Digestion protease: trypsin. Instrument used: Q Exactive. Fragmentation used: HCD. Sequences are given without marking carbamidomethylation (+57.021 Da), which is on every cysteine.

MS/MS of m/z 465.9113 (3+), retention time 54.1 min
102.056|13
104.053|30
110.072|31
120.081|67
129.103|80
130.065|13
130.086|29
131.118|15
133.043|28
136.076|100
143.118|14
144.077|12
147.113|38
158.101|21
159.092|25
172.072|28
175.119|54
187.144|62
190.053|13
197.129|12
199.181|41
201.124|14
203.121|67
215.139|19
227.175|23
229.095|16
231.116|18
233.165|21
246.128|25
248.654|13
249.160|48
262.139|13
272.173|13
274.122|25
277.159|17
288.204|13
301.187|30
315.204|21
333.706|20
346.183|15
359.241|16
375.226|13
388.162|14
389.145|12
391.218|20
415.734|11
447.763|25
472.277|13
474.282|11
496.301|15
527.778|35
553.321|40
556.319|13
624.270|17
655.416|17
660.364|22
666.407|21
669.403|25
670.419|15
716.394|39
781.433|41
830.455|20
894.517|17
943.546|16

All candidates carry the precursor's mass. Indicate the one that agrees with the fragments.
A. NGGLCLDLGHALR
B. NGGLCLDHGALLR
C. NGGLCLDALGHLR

A
A count of matched b and y ions gives 15 for A, 11 for B and 11 for C.

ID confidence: almost certain
Peak annotations: 175.12 = y1+, 781.43 = y7+, 553.32 = y5+, 527.78 = y9++, 110.07 = imm(H), 172.07 = b2+, 133.04 = imm(C(cam)), 447.76 = y8++, 666.41 = y6+, 333.71 = y6++, 391.22 = y7++, 894.52 = y8+, 359.24 = y3+, 229.10 = b3+, 496.30 = y4+, 388.16 = int(GGLC), 288.20 = y2+, 248.65 = y4++, 144.08 = a2+